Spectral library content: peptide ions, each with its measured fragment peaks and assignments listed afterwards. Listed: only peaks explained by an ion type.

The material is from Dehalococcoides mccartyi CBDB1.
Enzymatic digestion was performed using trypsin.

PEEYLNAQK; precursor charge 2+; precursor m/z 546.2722
129.102 -> 0.208 "y1-H2O"
130.086 -> 0.089 "y1-NH3"
136.076 -> 0.125 "immonium Y"
147.113 -> 0.141 "y1"
199.108 -> 0.560 "a2"
227.103 -> 0.593 "b2"
257.160 -> 0.060 "y2-H2O"
258.145 -> 0.062 "y2-NH3"
275.171 -> 0.096 "y2"
346.209 -> 0.128 "y3"
356.145 -> 0.347 "b3"
443.226 -> 0.060 "y4-NH3"
460.253 -> 0.240 "y4"
491.215 -> 0.061 "a4"
519.209 -> 0.180 "b4"
537.268 -> 0.262 "prec-H2O(2+)"
573.335 -> 0.210 "y5"
632.295 -> 0.115 "b5"
736.399 -> 0.364 "y6"
746.336 -> 0.081 "b6"
817.374 -> 0.079 "b7"
847.432 -> 0.116 "y7-H2O"
848.421 -> 0.067 "y7-NH3"
865.442 -> 1.000 "y7"
945.439 -> 0.079 "b8"
976.473 -> 0.066 "y8-H2O"
994.486 -> 0.747 "y8"
How sure: 0.99

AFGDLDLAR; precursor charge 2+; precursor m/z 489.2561
120.081 -> 0.345 "immonium F"
175.119 -> 0.051 "y1"
191.118 -> 0.679 "a2"
219.113 -> 0.130 "b2"
359.241 -> 0.106 "y3"
474.269 -> 0.148 "y4"
587.352 -> 0.219 "y5"
702.380 -> 0.099 "y6"
759.401 -> 1.000 "y7"
906.471 -> 0.053 "y8"
How sure: 0.99

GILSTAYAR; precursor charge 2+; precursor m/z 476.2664
143.118 -> 0.588 "a2"
171.113 -> 0.172 "b2"
173.129 -> 0.043 "int(LS-CO)"
175.119 -> 0.057 "y1"
201.123 -> 0.081 "int(LS)"
246.157 -> 0.029 "y2"
282.150 -> 0.076 "y5-H2O(2+)"
284.197 -> 0.081 "b3"
409.219 -> 0.107 "y3"
480.257 -> 0.199 "y4"
581.305 -> 0.377 "y5"
650.330 -> 0.037 "y6-H2O"
668.337 -> 1.000 "y6"
763.410 -> 0.044 "y7-H2O"
781.422 -> 0.698 "y7"
How sure: 0.99

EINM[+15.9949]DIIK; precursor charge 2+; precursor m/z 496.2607
129.102 -> 0.102 "y1-H2O"
130.086 -> 0.210 "y1-NH3"
147.113 -> 0.521 "y1"
215.139 -> 0.753 "a2"
225.124 -> 0.132 "b2-H2O"
243.134 -> 0.068 "b2"
260.197 -> 0.348 "y2"
339.166 -> 0.220 "b3-H2O"
373.280 -> 0.086 "y3"
375.197 -> 0.189 "y6(2+)"
377.113 -> 0.106 "int(NM[+15.9949]D)"
486.203 -> 0.110 "b4-H2O"
488.308 -> 0.254 "y4"
490.199 -> 0.106 "int(INM[+15.9949]D)"
571.345 -> 0.058 "y5-CH4SO"
601.230 -> 0.387 "b5-H2O"
635.345 -> 0.252 "y5"
685.388 -> 0.306 "y6-CH4SO"
714.311 -> 0.080 "b6-H2O"
732.361 -> 0.110 "y6-NH3"
749.387 -> 1.000 "y6"
How sure: 0.99

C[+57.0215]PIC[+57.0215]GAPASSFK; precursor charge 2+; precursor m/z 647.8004
133.043 -> 0.097 "a1"
147.113 -> 0.102 "y1"
230.096 -> 0.128 "a2"
258.090 -> 0.075 "b2"
371.176 -> 0.785 "b3"
381.213 -> 0.072 "y3"
531.206 -> 0.237 "b4"
567.787 -> 0.387 "y11(2+)"
636.335 -> 0.491 "y6"
638.794 -> 0.433 "prec-H2O(2+)"
659.268 -> 0.154 "b6"
707.375 -> 0.138 "y7"
764.395 -> 0.691 "y8"
924.425 -> 1.000 "y9"
983.411 -> 0.091 "b10-H2O"
1037.507 -> 0.308 "y10"
How sure: 0.99

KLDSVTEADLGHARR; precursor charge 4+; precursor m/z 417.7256
175.119 -> 0.211 "y1"
203.103 -> 0.113 "int(TE-CO)"
231.098 -> 0.077 "int(TE)"
298.673 -> 0.189 "y5(2+)"
339.203 -> 0.062 "b3-H2O"
355.215 -> 0.971 "y6(2+)"
357.213 -> 0.110 "b3"
412.728 -> 0.399 "y7(2+)"
426.235 -> 0.168 "b4-H2O"
439.733 -> 0.104 "y8-NH3(2+)"
444.245 -> 0.260 "b4"
448.247 -> 1.000 "y8(2+)"
503.762 -> 0.233 "y9-H2O(2+)"
512.768 -> 0.883 "y9(2+)"
515.320 -> 0.114 "a5"
525.304 -> 0.118 "b5-H2O"
543.314 -> 0.281 "b5"
563.292 -> 0.678 "y10(2+)"
579.313 -> 0.068 "y5-NH3"
626.352 -> 0.141 "b6-H2O"
644.364 -> 0.065 "b6"
How sure: 0.99